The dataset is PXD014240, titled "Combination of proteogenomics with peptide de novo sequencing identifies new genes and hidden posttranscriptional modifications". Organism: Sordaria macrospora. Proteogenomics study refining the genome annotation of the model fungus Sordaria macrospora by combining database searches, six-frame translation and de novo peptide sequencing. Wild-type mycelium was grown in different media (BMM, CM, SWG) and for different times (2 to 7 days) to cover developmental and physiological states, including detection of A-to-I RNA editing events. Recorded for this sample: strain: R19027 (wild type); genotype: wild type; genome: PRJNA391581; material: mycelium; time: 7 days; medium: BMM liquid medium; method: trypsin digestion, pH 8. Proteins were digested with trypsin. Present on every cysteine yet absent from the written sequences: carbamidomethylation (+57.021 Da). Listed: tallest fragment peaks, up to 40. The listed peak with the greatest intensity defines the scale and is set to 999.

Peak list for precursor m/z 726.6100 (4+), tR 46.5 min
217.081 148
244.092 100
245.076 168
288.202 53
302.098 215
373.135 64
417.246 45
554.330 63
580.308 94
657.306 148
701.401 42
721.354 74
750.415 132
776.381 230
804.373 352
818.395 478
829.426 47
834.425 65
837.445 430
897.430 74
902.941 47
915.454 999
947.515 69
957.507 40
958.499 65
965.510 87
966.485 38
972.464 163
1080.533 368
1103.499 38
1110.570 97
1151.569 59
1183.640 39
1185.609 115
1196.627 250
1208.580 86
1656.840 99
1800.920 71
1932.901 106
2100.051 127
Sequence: GRGGASGGGFPAMGQFSGKPALPPGTTSAER (90%)
Elemental formula: C124H195N39O40S; Precursor error: -1.2 ppm; Matched intensity: 51%; Backbone bonds with an ion: 9 of 30; Protein: MIF4G domain-containing protein (SMACR_02142, A0A8S8ZRA9); Protein positions: 862-892; Species: Sordaria macrospora; Neutral mass: 2902.411 Da; Order taken from the database: G1-R2, G3-G9, P11-A12, G14-K19, P20-L22, G25-R31
Labelled peaks: 657.306 is b9, 721.354 is y7, 776.381 is a10, 804.373 is b10, 818.395 is y8, 897.430 is y29^3, 915.454 is y9, 966.485 is y19^2, 972.464 is b12, 1103.499 is b13, 1196.627 is y12, 1800.920 is y18, 2100.051 is y21